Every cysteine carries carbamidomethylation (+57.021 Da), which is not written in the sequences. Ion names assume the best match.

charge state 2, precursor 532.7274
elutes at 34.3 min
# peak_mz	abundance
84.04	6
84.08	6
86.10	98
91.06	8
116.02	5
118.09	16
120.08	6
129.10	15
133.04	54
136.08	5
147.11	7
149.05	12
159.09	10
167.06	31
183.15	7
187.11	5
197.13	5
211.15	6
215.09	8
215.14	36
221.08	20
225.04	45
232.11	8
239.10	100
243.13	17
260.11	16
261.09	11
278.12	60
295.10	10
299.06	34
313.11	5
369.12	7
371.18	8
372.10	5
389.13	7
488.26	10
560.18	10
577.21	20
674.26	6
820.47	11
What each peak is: 118.09: y(1) | 278.12: y(2) | 488.26: y(4) | 577.21: b(5) | 674.26: b(6) | 260.11: y(2)-H2O | 560.18: b(5)-NH3 | 371.18: internal-PLC | 389.13: internal-CNN | 86.10: immonium L/I | 133.04: immonium C(cam)
Peptide candidates: {"STCNNPLCV": "99%"}
Modifications: only the fixed ones | Chemical formula: C41H69N13O16S2 | Calculated monoisotopic mass: 1063.4427 Da | Error: -2.3 ppm | Backbone bonds with an ion: 4 of 8 | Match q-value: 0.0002 | Neutral mass: 1063.440 Da | Residues whose order the peaks leave open: S1-N5

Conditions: The sample: organism: Arabidopsis thaliana; strain: Columbia; material: submerged culture medium; genotype: wild type; medium: B5 liquid medium with 1% sucrose; extract: Lys-C/trypsin digest. Digested with trypsin. Instrument: Q Exactive (fragmentation by HCD).